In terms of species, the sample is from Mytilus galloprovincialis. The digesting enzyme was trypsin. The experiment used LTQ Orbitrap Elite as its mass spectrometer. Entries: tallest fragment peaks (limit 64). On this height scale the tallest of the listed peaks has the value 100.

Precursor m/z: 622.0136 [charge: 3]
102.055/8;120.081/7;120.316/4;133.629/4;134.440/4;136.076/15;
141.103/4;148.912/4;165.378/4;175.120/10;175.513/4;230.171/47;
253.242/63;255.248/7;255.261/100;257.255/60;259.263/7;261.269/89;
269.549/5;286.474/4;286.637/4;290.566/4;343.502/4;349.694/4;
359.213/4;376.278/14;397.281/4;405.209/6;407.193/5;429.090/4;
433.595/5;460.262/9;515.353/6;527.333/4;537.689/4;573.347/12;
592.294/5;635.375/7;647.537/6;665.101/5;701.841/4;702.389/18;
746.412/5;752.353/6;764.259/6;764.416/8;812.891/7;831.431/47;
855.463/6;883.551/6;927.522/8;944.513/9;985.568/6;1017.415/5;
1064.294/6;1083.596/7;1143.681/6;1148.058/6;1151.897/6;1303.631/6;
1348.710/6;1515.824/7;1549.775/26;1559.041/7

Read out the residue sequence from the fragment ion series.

At charge 3+, a precursor m/z of 622.0136 gives a neutral mass of 1863.019 Da.

y ions read from the C-terminal end; the starting point is water plus a proton (19.018):
y1 376.278: +357.260 = K(+229.16)
y3 635.375: +259.097 = a gap that may be C(+57.02) + V, or M + Q (this step gives no order)
y4 764.416: +129.041 = E
How far from the last y ion to MH+? 1099.61 = a gap, left open

b series, reading in from the N-terminus, initial value a proton (1.007):
b1 359.213: +358.206 = E with the terminal +229.16
b2 460.262: +101.049 = T
b3 573.347: +113.085 = L/I
b4 702.389: +129.042 = E
b5 831.431: +129.042 = E
b6 944.513: +113.082 = L/I

b 944.513 plus y 764.416 differs from the neutral mass plus two protons by 156.10 = R

These singly charged ions give only part of the sequence: (tmt)-ETLEELRE[259.097]K(tmt). Any L could be I.

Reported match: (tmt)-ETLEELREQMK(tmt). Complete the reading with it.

- QM: calculated 259.099, observed 259.097
Calculated mass 1863.018 Da; observed 1863.019 Da.

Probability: 0.99
Fragment matches: b5 (831.431); intact tag (230.171); b4 (702.389); y1 (376.278); b3 (573.347); b6 (944.513); b2 (460.262); y4 (764.416); imm. E (102.055); y3 (635.375); b7-17 (1083.596); y4-18 (746.412); b1 (359.213)